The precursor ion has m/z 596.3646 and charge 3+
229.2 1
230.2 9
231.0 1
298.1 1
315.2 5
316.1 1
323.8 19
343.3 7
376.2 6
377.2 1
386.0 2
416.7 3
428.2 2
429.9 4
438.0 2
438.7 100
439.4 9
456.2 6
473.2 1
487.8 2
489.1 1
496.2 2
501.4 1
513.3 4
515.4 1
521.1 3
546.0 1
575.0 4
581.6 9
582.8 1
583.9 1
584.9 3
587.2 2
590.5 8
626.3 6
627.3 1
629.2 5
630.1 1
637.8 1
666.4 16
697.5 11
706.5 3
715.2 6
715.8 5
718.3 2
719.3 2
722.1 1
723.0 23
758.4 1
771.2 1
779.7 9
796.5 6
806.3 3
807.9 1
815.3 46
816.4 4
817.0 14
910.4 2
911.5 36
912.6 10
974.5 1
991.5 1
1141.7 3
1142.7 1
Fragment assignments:
- y1+, 376.2
- y3++, 323.8
- y5++, 438.7
- y6+, 991.5
- y8++, 581.6
- y10++, 666.4
- y11++, 723.0
- b1+, 343.3
- b2+, 456.2
- b3+, 513.3
- b4+, 626.3
- b6+, 796.5
- b7+, 911.5
- b9+, 1141.7
- b11++, 706.5
- a1+, 315.2
- b5+ or b11-H2O++, 697.5
- p-H2O+++, 590.5
- y1+ isotope, 377.2
- b4+ isotope, 627.3
- b7+ isotope, 912.6
- b9+ isotope, 1142.7
Call: (+229.16)-LIGLAVDTENRK(+229.16) - 0.99
Explained intensity: 63% | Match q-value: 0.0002 | Source protein: CUB domain-containing protein (PAPYR_7370, A0ABQ8UIV4) | Protein's organism: Paratrimastix pyriformis | Measured neutral mass: 1786.072 Da | Order taken from the database: A5-V6, T8-E9, N10-R11

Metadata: Organism of origin: Paratrimastix pyriformis. Sample conditions: material: cells; tmt channels: differential centrifugation subcellular fractions (LOPIT). The peptides result from digestion with trypsin. MS2 spectra: CID, acquired on Orbitrap Fusion. Fragments were measured at unit resolution, so match them within 0.5 m/z.